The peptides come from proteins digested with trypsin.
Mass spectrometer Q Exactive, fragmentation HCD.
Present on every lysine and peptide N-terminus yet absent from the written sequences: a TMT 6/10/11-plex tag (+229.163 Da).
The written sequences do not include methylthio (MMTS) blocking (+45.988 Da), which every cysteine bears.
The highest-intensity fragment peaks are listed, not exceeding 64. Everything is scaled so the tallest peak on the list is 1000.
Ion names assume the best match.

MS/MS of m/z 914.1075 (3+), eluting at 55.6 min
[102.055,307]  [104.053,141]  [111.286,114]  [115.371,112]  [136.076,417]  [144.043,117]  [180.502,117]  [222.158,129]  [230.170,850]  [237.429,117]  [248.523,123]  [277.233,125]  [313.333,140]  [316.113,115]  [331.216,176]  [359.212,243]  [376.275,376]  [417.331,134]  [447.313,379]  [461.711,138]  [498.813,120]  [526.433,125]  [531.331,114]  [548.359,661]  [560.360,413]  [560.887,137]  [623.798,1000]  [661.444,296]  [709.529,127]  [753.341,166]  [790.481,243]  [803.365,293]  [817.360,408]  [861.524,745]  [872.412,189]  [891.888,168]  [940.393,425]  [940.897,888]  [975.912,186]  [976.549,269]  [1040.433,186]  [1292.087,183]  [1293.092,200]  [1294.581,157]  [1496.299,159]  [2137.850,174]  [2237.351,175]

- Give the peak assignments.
  376.275 = y1; 447.313 = y2; 548.359 = y3; 661.444 = y4; 790.481 = y5; 861.524 = y6; 976.549 = y7; 359.212 = b1; 623.798 = b8++; 817.360 = b11++; 940.393 = b13++; 975.912 = b14++; 1040.433 = b15++; 531.331 = y3-NH3; 872.412 = b5-NH3; 331.216 = a1; 316.113 = N[Deamidated]AE internal; 102.055 = immonium E; 104.053 = immonium M; 230.170 = whole tag; 940.897 = b13++ 13C

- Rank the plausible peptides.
  EMNERLEDEEEMN[Deamidated]AELTAK
Confidence: 99%
Alternative assignments: nothing close

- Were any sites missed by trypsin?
  1 left uncut: after R5.

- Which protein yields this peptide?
  Myosin-6 (MYH6, P04460), residues 118 to 136 (shared; other genes: 3).

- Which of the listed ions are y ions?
  y1, y2, y3, y4, y5, y6 and y7.

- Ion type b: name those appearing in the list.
  b1, b8, b11, b13, b14 and b15.